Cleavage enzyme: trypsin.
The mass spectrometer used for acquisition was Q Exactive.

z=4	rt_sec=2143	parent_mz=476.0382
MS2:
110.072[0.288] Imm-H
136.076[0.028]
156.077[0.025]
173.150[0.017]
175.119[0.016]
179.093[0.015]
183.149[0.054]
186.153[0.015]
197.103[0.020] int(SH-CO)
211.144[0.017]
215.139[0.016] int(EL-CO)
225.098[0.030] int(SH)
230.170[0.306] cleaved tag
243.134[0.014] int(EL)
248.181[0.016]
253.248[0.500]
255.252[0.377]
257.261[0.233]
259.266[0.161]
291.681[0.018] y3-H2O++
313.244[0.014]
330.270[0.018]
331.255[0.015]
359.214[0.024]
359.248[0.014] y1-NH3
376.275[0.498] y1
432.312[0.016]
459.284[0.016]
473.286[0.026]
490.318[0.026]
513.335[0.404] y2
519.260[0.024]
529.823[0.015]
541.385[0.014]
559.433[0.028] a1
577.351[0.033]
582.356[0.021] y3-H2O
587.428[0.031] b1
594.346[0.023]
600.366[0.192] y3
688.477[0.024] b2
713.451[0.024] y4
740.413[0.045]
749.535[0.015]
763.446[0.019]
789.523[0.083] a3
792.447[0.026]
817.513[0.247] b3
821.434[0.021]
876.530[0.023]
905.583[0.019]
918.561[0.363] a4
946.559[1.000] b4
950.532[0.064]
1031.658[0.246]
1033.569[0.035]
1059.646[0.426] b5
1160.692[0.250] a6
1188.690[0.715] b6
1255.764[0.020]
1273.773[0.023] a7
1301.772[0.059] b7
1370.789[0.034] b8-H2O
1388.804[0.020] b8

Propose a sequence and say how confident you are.
[TMT6plex]-K[TMT6plex]TEELELSHK[TMT6plex] - 0.99

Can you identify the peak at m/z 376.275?
The peak at m/z 376.275 is the ion y1, which here means the last residue (K), charge 1+.